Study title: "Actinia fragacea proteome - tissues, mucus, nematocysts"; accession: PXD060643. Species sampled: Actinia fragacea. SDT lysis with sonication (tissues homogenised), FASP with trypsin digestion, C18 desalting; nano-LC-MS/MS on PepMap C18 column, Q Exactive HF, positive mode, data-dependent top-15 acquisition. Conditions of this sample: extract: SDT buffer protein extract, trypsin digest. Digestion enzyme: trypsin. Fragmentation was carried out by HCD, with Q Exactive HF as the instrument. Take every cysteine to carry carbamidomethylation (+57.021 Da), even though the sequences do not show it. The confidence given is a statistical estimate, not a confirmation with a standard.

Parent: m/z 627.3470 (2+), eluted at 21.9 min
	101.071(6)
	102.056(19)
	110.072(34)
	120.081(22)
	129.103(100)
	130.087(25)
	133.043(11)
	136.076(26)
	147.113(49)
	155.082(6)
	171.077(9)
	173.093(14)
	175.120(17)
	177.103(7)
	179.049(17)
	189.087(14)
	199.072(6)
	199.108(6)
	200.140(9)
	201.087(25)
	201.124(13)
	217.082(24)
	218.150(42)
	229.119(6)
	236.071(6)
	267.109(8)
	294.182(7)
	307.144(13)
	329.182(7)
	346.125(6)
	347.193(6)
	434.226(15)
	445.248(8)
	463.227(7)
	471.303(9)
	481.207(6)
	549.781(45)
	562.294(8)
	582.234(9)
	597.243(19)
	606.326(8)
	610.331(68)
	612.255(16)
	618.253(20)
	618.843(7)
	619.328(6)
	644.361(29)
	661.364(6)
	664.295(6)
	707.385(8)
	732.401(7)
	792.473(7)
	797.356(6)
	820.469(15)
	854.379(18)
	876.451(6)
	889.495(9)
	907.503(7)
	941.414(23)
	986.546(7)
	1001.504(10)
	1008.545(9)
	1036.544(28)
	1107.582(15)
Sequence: RPQLDPISEAK
Certainty: 0.99
Modifications: none
Chemical formula: C54H92N16O18
Explained intensity: 48%
Backbone bonds with an ion: 6 of 10
Residues whose order the peaks leave open: R1-D5
What each peak is: 101.071 [immonium Q] | 102.056 [immonium E] | 129.103 [y1-H2O] | 130.087 [y1-NH3] | 147.113 [y1] | 200.140 [y2-H2O] | 201.124 [y2-NH3] | 218.150 [y2] | 329.182 [y3-H2O] | 347.193 [y3] | 434.226 [y4] | 445.248 [b8-H2O++] | 610.331 [b5] | 644.361 [y6] | 707.385 [b6] | 792.473 [a7] | 820.469 [b7] | 889.495 [b8-H2O] | 907.503 [b8] | 1008.545 [a9] | 1036.544 [b9] | 1107.582 [b10]